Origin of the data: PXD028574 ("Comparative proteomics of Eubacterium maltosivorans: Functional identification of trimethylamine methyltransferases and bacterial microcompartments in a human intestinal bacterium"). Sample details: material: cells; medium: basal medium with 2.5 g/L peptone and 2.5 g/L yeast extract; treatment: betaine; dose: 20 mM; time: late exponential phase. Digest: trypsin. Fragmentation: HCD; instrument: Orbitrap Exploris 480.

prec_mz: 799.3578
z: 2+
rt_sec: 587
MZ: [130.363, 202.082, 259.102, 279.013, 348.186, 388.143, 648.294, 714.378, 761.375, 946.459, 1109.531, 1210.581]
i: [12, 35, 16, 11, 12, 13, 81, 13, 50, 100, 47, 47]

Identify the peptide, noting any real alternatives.
  NSGETYGQLGNENSK (confidence 99%)

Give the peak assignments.
b2+ = 202.082, b3+ = 259.102, y3+ = 348.186, b4+ = 388.143, y6+ = 648.294, y7+ = 761.375, y9+ = 946.459, y10+ = 1109.531, y11+ = 1210.581

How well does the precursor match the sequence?
The calculated m/z comes out at 799.3581, for an error of -0.3 ppm.

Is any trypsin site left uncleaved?
Zero.

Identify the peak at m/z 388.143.
mz=388.143; ion=b4+; description=the first 4 residues (NSGE), charge 1+